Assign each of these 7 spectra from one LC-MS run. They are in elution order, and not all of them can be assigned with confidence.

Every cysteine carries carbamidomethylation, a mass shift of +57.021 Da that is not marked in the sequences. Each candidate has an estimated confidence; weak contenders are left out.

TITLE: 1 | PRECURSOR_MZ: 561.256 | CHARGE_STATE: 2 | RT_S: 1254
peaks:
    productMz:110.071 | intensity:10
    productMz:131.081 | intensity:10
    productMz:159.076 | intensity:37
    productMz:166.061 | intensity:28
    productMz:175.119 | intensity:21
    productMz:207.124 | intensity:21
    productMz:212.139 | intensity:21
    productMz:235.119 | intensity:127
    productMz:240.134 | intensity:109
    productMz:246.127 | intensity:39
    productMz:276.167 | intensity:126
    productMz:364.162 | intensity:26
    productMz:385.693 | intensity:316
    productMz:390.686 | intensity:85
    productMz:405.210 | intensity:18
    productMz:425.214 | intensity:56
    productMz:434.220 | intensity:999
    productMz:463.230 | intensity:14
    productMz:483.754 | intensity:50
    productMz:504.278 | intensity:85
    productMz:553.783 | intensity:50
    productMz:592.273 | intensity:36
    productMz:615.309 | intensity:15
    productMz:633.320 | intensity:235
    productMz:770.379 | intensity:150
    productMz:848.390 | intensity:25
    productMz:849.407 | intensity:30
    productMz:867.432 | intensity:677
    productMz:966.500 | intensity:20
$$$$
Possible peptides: {"CISAAHYDGK": "toss-up, 60%"}
Fragment ions: 848.39 y8, 246.13 a2, 110.07 immonium H

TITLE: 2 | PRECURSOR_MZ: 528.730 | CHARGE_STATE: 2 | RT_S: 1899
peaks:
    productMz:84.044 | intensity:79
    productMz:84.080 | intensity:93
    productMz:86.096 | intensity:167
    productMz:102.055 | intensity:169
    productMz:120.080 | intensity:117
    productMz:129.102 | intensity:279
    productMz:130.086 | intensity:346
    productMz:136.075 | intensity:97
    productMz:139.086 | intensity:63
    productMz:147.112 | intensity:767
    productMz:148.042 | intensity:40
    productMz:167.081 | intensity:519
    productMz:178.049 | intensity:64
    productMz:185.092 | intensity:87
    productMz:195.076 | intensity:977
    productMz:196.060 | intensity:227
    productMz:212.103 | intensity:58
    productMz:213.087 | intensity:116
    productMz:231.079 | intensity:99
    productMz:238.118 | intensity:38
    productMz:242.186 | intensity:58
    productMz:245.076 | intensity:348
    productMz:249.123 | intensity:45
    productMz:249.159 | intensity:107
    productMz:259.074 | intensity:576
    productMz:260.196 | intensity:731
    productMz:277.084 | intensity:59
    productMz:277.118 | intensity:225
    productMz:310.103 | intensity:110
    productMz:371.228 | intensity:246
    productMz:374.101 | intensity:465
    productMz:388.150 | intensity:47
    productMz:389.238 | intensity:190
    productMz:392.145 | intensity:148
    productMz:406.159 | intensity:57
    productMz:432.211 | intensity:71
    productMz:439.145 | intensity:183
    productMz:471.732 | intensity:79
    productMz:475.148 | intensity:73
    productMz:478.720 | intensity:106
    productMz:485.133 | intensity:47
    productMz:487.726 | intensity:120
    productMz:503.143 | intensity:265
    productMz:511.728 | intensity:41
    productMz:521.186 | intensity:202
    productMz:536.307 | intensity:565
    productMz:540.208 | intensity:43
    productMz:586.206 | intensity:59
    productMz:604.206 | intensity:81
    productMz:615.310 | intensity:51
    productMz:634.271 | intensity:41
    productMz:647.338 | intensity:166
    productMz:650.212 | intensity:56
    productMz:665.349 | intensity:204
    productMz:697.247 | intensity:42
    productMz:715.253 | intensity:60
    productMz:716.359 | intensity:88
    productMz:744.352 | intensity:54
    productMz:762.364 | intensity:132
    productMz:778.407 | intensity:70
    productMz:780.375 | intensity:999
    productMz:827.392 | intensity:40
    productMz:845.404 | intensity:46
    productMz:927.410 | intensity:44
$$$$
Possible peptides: {"EM[Oxidation]DEFEIK": "near certain, 99%"}
Mods: oxidation on M2
Theoretical neutral mass: 1055.4481 Da
Bonds covered: 7 of 7
Taxon: Prevotella intermedia
Fragment ions: 147.11 y1, 260.20 y2, 389.24 y3, 536.31 y4, 665.35 y5, 780.38 y6, 927.41 y7, 277.08 b2, 129.10 y1-H2O, 130.09 y1-NH3, 242.19 y2-H2O, 371.23 y3-H2O, 647.34 y5-H2O, 762.36 y6-H2O, 213.09 b2-CH4SO, 259.07 b2-H2O, 374.10 b3-H2O, 503.14 b4-H2O, 650.21 b5-H2O, 102.06 a1, 245.08 int(DE), 249.12 int(EF-CO), 277.12 int(EF), 388.15 int(EFE-H2O), 392.15 int(DEF), 406.16 int(EFE), 521.19 int(DEFE), 84.04 immonium E-H2O, 84.08 immonium K-NH3, 86.10 immonium L/I, 120.08 immonium F

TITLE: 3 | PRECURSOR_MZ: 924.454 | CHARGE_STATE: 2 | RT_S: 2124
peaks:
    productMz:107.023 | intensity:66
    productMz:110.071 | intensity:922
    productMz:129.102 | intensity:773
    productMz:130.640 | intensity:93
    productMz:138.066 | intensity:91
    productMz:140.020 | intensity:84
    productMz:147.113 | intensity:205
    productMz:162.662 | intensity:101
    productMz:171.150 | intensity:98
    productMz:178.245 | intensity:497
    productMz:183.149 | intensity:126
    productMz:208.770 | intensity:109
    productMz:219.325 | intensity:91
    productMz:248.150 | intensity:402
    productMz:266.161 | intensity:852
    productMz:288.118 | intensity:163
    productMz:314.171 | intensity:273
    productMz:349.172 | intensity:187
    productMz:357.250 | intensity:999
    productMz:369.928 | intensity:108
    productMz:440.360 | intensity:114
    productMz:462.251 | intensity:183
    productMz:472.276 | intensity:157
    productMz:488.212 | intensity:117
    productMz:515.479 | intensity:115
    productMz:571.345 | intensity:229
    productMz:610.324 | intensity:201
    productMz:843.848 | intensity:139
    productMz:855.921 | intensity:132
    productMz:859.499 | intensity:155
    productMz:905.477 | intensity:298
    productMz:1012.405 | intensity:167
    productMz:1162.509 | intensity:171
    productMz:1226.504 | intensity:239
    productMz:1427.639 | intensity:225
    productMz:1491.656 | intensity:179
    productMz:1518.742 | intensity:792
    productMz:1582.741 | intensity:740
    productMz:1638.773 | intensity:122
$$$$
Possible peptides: {"HKPNFEM[Oxidation]VYDVDPLK": "very likely, 90%"}
Mods: oxidation on M7
Theoretical neutral mass: 1846.8924 Da
Bonds covered: 6 of 14
Fragment ions: 147.11 y1, 357.25 y3, 472.28 y4, 571.35 y5, 1582.74 y13, 855.92 y14 2+, 266.16 b2, 1491.66 b12, 129.10 y1-H2O, 1518.74 y13-CH4SO, 248.15 b2-H2O, 488.21 int(PNFE), 110.07 immonium H

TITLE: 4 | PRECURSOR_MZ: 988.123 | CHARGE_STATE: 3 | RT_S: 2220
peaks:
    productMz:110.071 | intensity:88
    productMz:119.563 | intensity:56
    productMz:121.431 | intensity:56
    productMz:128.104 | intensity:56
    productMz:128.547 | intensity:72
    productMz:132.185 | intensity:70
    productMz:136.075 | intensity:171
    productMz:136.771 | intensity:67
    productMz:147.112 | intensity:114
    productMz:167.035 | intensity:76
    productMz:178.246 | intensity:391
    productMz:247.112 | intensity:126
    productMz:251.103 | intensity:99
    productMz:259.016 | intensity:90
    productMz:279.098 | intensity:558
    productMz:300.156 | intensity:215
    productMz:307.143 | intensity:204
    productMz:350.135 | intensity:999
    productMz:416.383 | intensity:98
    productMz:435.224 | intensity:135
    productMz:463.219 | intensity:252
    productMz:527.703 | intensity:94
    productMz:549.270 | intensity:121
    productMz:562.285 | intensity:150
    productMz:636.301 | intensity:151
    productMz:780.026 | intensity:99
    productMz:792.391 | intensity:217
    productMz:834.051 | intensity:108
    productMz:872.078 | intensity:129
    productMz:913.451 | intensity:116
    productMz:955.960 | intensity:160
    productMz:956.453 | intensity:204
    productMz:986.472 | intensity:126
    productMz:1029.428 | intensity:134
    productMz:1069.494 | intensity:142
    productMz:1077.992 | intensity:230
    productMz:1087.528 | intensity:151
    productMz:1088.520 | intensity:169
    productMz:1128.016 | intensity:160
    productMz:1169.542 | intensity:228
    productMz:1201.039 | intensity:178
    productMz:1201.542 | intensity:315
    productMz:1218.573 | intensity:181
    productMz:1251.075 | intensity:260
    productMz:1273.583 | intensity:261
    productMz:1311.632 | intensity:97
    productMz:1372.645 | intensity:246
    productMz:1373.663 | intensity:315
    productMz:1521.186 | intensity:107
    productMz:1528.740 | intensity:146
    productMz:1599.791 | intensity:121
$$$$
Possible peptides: {"YDALVM[Oxidation]VDESHSAGVVGETGHGVSELCK": "near certain, 99%"}
Mods: oxidation on M6
Theoretical neutral mass: 2961.3484 Da
Bonds covered: 17 of 27
Taxon: Prevotella intermedia
Fragment ions: 147.11 y1, 307.14 y2, 549.27 y4, 636.30 y5, 792.39 y7, 986.47 y9, 1087.53 y10, 1273.58 y12, 1372.65 y13, 1528.74 y15, 1599.79 y16, 955.96 y19 2+, 1077.99 y21 2+, 1201.04 y23 2+, 279.10 b2, 350.14 b3, 463.22 b4, 562.29 b5, 251.10 a2, 435.22 a4, 247.11 int(VM[Oxidation]), 300.16 int(DAL), 110.07 immonium H, 136.08 immonium Y, 1201.54 y23 2+ isotope

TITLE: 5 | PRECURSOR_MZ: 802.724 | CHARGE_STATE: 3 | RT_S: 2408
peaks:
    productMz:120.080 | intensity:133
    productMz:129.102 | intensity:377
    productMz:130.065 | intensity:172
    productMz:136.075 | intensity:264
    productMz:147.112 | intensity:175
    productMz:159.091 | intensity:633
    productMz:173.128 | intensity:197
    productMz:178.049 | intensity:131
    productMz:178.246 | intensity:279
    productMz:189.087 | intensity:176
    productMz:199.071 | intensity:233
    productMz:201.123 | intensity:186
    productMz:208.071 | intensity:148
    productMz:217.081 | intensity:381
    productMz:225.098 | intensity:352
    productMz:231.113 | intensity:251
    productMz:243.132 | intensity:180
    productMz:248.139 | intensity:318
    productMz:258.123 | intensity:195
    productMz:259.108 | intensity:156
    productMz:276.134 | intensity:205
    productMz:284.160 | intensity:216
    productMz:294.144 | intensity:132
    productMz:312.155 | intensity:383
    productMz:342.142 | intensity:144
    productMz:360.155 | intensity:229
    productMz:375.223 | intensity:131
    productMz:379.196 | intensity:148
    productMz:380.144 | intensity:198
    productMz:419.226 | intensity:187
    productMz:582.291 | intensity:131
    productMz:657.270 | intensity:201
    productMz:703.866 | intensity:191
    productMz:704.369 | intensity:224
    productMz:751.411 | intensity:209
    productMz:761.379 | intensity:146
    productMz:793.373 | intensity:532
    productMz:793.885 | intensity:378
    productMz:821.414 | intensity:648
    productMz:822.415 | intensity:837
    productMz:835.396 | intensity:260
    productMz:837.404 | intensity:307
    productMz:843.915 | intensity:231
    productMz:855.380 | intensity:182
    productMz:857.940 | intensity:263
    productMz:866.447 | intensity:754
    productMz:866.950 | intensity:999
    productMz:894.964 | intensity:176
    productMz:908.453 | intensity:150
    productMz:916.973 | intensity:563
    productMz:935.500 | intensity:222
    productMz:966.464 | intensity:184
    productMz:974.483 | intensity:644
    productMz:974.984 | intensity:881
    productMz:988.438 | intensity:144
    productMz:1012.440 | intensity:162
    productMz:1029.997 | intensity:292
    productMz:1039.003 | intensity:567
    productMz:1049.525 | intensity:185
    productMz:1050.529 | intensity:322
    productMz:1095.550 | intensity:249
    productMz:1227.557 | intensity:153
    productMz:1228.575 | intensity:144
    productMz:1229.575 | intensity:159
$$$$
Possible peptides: {"ESIEDTPIDEREDIFNKIDK": "very likely, 90%"}
Mods: none
Theoretical neutral mass: 2405.1598 Da
Bonds covered: 9 of 19
Taxon: Prevotella intermedia
Fragment ions: 147.11 y1, 375.22 y3, 703.87 y11 2+, 761.38 y12 2+, 866.45 y14 2+, 916.97 y15 2+, 974.48 y16 2+, 1039.00 y17 2+, 1095.55 y18 2+, 217.08 b2, 129.10 y1-H2O, 857.94 y14-NH3 2+, 908.45 y15-NH3 2+, 1030.00 y17-H2O 2+, 199.07 b2-H2O, 312.16 b3-H2O, 657.27 b6-H2O, 189.09 a2, 120.08 immonium F, 704.37 y11 2+ isotope, 866.95 y14 2+ isotope, 974.98 y16 2+ isotope

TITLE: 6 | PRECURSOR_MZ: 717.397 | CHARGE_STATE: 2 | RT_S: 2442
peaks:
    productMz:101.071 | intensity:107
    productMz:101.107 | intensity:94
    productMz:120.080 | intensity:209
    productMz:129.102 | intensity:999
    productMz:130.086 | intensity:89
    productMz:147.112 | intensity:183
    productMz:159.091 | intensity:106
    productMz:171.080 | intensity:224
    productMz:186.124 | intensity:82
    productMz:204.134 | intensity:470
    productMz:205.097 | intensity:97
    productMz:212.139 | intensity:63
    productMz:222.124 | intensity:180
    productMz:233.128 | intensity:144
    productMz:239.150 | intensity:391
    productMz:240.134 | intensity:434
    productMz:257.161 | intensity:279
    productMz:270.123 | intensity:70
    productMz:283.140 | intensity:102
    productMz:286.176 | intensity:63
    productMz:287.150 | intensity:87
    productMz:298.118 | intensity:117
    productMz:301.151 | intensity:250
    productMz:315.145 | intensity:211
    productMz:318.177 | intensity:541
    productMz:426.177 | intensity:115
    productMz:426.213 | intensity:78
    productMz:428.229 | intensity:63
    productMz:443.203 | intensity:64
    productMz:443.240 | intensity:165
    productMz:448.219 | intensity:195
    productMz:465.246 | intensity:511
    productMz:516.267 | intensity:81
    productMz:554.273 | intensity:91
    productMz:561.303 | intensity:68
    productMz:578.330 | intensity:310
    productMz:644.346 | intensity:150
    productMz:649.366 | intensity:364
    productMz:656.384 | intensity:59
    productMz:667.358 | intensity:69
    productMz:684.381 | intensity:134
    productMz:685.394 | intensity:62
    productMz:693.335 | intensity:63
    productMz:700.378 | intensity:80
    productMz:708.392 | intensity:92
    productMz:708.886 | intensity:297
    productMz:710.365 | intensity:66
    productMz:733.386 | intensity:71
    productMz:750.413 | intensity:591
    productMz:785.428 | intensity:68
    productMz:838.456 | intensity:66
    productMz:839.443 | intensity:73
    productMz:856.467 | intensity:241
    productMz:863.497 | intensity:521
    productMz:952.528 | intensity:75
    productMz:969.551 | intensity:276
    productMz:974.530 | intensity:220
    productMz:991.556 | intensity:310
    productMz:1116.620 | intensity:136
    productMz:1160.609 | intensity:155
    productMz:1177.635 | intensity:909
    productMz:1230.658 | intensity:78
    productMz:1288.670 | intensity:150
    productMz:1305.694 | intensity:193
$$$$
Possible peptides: {"KQWQLTALFNGK": "likely, 65%", "KQWQITALFNGK": "long shot, 35%"}
Mass alone cannot separate the I and L versions.
Fragment ions, taking the likeliest candidate: 147.11 y1, 204.13 y2, 318.18 y3, 465.25 y4, 578.33 y5, 649.37 y6, 750.41 y7, 863.50 y8, 991.56 y9, 1177.64 y10, 1305.69 y11, 257.16 b2, 443.24 b3, 684.38 b5, 785.43 b6, 856.47 b7, 969.55 b8, 1116.62 b9, 1230.66 b10, 644.35 b11 2+, 129.10 y1-H2O, 130.09 y1-NH3, 186.12 y2-H2O, 301.15 y3-NH3, 448.22 y4-NH3, 561.30 y5-NH3, 733.39 y7-NH3, 974.53 y9-NH3, 1160.61 y10-NH3, 1288.67 y11-NH3, 239.15 b2-H2O, 240.13 b2-NH3, 426.21 b3-NH3, 554.27 b4-NH3, 667.36 b5-NH3, 838.46 b7-H2O, 839.44 b7-NH3, 952.53 b8-NH3, 101.11 a1, 656.38 a5, 708.39 precursor-H2O 2+, 708.89 precursor-NH3 2+, 286.18 int(LTA), 287.15 int(QW-CO), 315.15 int(QW), 428.23 int(WQL), 443.20 int(QWQ), 101.07 immonium Q, 120.08 immonium F, 159.09 immonium W

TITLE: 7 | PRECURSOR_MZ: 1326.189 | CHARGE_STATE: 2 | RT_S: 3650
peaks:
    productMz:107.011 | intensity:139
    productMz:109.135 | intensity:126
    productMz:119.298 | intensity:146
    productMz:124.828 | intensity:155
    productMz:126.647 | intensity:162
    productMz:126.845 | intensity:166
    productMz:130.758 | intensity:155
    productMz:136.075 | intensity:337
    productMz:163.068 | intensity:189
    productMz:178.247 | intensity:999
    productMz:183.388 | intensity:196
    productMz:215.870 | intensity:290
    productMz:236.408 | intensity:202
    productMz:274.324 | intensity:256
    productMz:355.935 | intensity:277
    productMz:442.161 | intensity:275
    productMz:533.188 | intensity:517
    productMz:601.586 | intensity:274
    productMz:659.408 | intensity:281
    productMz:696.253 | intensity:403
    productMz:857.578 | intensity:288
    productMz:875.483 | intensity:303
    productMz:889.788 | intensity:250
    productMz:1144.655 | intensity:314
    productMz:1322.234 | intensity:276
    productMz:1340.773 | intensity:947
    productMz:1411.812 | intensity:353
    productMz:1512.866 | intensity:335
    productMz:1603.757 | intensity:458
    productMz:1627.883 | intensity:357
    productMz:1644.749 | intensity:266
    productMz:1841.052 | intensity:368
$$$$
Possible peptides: {"QEYDYILVDTAPVGLVTDTLQIGK": "very likely, 90%"}
Mods: none
Theoretical neutral mass: 2650.3742 Da
Bonds covered: 7 of 23
Taxon: Prevotella intermedia
Fragment ions: 659.41 y6, 875.48 y8, 1144.66 y11, 1340.77 y13, 1411.81 y14, 1512.87 y15, 1627.88 y16, 442.16 int(YDY), 136.08 immonium Y

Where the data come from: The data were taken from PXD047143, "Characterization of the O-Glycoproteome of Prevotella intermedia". The sample was obtained from Prevotella intermedia ATCC 25611 = DSM 20706. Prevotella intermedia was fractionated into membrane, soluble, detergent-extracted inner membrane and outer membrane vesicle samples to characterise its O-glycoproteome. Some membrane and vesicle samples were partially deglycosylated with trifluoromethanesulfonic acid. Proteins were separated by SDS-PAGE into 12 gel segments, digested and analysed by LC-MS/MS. Recorded for this sample: strain: ATCC 25611. Cleaved with trypsin. Acquired on Orbitrap Fusion Lumos.